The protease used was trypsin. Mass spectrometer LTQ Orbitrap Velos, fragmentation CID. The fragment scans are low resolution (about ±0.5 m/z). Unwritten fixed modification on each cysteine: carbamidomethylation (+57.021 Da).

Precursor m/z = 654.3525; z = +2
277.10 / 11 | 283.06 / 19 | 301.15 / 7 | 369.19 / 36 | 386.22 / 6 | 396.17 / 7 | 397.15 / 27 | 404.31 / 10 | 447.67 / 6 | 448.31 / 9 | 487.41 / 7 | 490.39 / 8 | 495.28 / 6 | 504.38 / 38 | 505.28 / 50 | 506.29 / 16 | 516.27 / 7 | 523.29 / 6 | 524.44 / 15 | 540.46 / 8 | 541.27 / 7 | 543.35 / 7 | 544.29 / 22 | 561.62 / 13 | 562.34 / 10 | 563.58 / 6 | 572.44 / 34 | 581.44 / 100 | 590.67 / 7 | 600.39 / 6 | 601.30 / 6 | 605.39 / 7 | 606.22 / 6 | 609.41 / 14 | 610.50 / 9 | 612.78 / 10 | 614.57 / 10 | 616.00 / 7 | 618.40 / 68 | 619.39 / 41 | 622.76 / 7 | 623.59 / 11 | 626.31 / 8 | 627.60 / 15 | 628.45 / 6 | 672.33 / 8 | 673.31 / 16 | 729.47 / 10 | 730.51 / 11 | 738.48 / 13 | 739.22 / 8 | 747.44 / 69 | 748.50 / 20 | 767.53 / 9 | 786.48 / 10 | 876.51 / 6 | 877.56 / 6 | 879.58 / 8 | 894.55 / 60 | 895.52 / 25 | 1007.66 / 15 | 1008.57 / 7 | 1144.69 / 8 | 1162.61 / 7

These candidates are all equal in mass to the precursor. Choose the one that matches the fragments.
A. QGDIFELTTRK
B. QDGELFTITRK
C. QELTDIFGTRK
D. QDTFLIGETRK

The answer is A.

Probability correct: 0.99
Marked peaks: {"y3": 404.31, "y4": 505.28, "y5": 618.40, "y6": 747.44, "y7": 894.55, "y8": 1007.66, "y8(2+)": 504.38, "b3": 301.15, "y4-H2O": 487.41, "y5-H2O": 600.39, "y6-H2O": 729.47, "y6-NH3": 730.51, "y7-NH3": 877.56, "y8-H2O(2+)": 495.28, "y10-NH3": 1162.61, "b3-H2O": 283.06, "b4-H2O": 396.17, "b4-NH3": 397.15, "b5-H2O": 543.35, "b5-NH3": 544.29, "b6-H2O": 672.33, "b6-NH3": 673.31, "b7-NH3": 786.48, "b10-NH3": 1144.69, "b10(2+) or y10-H2O(2+)": 581.44, "y4 iso1": 506.29, "y6 iso1": 748.50, "y7 iso1": 895.52, "y8 iso1": 1008.57}